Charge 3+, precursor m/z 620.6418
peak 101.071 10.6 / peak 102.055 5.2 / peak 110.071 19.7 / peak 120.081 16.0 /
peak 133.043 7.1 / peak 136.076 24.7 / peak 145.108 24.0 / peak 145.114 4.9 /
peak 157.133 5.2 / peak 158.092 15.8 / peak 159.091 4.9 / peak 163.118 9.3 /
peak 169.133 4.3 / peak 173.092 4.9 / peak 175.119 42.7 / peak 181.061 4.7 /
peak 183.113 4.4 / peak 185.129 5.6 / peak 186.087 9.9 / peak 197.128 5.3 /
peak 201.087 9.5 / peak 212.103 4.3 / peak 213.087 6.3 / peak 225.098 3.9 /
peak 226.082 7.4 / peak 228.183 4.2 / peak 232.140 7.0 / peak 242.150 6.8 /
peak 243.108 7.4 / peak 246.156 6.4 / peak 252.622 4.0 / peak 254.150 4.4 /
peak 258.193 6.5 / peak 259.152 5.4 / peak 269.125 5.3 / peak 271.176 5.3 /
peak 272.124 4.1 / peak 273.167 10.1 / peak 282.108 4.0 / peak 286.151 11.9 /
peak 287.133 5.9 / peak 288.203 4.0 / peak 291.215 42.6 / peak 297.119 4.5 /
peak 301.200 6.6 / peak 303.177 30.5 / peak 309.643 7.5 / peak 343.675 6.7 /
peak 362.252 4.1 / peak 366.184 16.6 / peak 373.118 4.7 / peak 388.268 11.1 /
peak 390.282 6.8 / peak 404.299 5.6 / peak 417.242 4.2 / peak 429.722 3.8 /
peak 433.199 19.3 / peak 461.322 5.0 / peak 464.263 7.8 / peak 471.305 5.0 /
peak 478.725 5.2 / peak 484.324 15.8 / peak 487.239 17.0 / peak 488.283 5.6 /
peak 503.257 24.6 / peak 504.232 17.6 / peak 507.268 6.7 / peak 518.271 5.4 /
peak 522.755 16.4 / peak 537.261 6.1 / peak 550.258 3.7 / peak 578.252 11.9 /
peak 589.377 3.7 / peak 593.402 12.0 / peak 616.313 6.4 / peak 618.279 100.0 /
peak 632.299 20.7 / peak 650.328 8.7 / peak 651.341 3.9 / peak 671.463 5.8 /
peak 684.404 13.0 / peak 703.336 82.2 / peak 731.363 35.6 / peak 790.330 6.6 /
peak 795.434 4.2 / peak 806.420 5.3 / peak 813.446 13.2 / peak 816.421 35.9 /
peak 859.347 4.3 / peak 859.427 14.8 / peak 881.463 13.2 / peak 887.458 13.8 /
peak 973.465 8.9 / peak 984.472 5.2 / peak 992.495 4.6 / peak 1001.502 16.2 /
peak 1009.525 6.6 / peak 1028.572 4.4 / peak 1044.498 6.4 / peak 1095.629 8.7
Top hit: (itraq4)-QC(cam)ANLQNAIAEAEQR - 0.99
Elemental formula: C72[13C]3H126N25[15N]O27S
Calculated mass: 1858.9077 Da
Mass error: -2.2 ppm
Intensity explained: 53%
Backbone bonds with an ion: 13 of 14
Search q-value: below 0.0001
Protein match: Keratin, type II cytoskeletal 5 (Krt5, Q922U2)
Protein's organism: Mus musculus
Stretches of unproven order: A12-E13
Matched peaks:
- 101.07: imm. Q
- 102.06: imm. E
- 133.04: imm. C(cam)
- 145.11: whole tag
- 157.13: AI-CO internal
- 158.09: y1-NH3
- 173.09: AE-CO internal
- 175.12: y1
- 185.13: AI internal
- 186.09: AN internal
- 201.09: AE internal
- 242.15: LQ internal
- 243.11: QN internal
- 272.12: AEA internal
- 273.17: b1
- 286.15: y2-NH3
- 303.18: y2
- 433.20: b2
- 503.26: y4
- 504.23: b3
- 618.28: b4
- 632.30: y5
- 703.34: y6
- 731.36: b5
- 816.42: y7
- 859.43: b6
- 887.46: y8
- 973.47: b7
- 984.47: y9-NH3
- 1001.50: y9
- 1044.50: b8

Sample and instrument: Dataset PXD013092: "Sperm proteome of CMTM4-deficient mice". Sample from Mus musculus. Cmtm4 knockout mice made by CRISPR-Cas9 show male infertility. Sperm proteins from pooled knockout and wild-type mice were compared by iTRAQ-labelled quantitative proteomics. Sample conditions: material: sperm; itraq mix: Cmtm4 knockout and wild type. Proteins were subjected to digestion with trypsin. Recorded on Q Exactive.